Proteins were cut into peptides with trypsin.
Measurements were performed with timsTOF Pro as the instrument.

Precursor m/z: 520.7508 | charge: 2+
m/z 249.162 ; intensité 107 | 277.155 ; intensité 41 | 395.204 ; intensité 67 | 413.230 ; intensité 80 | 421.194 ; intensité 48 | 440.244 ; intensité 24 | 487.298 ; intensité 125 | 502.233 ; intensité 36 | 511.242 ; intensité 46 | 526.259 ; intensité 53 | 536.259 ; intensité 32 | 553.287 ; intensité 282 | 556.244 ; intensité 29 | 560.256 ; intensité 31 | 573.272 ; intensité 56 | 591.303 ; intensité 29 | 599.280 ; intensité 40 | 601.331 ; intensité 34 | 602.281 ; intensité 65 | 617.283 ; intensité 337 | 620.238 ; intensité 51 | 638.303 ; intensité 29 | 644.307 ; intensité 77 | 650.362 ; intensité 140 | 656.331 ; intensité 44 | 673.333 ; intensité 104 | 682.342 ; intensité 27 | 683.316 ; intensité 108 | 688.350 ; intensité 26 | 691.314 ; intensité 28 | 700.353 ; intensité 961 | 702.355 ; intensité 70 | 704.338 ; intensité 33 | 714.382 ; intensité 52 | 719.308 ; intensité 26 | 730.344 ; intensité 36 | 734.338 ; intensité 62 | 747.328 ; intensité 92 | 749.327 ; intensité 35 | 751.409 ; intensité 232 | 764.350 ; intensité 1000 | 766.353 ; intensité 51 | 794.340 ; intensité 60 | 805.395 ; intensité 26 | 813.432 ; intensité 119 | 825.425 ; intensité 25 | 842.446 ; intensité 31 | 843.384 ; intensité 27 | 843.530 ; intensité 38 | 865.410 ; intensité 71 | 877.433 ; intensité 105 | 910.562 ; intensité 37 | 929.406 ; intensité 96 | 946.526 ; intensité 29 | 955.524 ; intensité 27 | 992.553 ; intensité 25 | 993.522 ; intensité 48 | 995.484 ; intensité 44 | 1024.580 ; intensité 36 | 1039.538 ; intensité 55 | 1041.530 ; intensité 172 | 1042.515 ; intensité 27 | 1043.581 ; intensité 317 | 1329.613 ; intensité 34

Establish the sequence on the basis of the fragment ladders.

At charge 2+, a precursor m/z of 520.7508 gives a neutral mass of 1039.487 Da.

y ladder as read from the C-terminus, with water plus a proton (19.018) as the base:
y ion 413.230: +394.212 = an unassigned stretch
y ion 560.256: +147.026 = M(+15.99)
y ion 617.283: +57.027 = G
y ion 764.350: +147.067 = F
y ion 877.433: +113.083 = L/I
Mass difference, last y ion to MH+: 163.06 = Y

Together the steps give YLFGM[Oxidation]<394.212>, with each open stretch written as its mass. I and L are not distinguished.

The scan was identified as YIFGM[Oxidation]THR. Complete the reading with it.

- THR: calculated 394.208, observed 394.212
Whole peptide: calculated 1039.491 Da, measured 1039.487.

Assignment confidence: 99%
Ion assignments: 764.350 y6, 700.353 y6-CH4SO, 617.283 y5, 553.287 y5-CH4SO, 813.432 y7-CH4SO, 249.162 a2, 877.433 y7, 747.328 y6-NH3, 413.230 y3, 277.155 b2, 560.256 y4